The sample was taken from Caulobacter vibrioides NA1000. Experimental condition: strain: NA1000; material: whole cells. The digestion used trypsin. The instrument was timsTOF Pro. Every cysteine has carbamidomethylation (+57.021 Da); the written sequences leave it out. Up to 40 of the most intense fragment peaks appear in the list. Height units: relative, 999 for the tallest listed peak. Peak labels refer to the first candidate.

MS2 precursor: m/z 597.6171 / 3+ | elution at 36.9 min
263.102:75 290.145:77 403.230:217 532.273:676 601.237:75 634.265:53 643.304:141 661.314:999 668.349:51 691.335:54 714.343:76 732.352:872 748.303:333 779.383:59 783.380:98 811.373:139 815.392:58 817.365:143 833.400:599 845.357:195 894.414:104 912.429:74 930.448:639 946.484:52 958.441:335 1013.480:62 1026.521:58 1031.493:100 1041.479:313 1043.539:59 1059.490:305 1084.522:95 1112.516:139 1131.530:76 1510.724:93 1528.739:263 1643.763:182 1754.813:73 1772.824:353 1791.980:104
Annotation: y2 +DR at 290.145, y3 +L at 403.230, y4 +E at 532.273, y5 +E at 661.314, y6 +A at 732.352, y7 +T at 833.400, y8 +L at 946.484, y9 +P at 1043.539, y13²⁺ at 691.335, y14 +F at 1528.739, y15 +D at 1643.763, b2 +FD at 263.102, b5 +FSH at 634.265, b7 +GG at 748.303, b8 +P at 845.357, b9 +L at 958.441, b10 +T at 1059.490, y5-H2O at 643.304, y6-H2O at 714.343, y7-H2O at 815.392, y14-H2O at 1510.724, b10-H2O at 1041.479, b11-H2O at 1112.516, a8 at 817.365, a9 at 930.448, a10 at 1031.493
Top candidate: FDFSHGGPLTAEELDR (firm)
Modified residues: none
Elemental formula: C79H115N21O27
Calculated mass: 1789.8271 Da
Mass error: +1.3 ppm
Share of listed intensity explained: 83%
Taxon: Caulobacter vibrioides